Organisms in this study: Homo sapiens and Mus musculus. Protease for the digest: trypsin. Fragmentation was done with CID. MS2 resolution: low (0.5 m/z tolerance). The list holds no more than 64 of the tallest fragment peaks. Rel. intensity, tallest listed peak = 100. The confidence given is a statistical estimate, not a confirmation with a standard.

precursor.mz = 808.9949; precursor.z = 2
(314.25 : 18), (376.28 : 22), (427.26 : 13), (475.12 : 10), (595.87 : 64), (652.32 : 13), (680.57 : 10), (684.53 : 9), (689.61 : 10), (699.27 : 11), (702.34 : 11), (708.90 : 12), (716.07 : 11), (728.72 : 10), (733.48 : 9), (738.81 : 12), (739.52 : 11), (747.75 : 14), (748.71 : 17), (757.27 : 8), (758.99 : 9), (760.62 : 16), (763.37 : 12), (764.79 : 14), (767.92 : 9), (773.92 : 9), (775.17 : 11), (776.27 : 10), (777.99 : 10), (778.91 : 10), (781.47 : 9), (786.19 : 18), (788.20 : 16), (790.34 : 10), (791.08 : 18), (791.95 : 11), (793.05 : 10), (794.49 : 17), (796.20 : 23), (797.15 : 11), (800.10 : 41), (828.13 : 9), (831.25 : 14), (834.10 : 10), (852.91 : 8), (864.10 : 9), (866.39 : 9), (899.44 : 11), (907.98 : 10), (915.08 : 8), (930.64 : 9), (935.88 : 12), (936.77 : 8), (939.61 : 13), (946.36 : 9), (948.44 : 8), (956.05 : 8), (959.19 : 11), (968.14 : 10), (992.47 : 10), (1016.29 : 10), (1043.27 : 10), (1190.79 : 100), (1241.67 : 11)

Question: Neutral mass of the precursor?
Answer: 1615.975 Da; that is (m/z − 1.00728) times 2.

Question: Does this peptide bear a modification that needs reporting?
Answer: Yes. Present: a TMT 6/10/11-plex tag on K12.

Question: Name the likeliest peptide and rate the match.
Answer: SLLIPYLDNLVK[TMT6plex]
Conf.: very strong

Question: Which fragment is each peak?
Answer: {"b3": 314.25, "y1": 376.28, "b4": 427.26, "y8(2+)": 595.87, "y4": 702.34, "y10(2+)": 708.90, "p-H2O(2+)": 800.10, "y6": 930.64, "y8": 1190.79, "b11": 1241.67}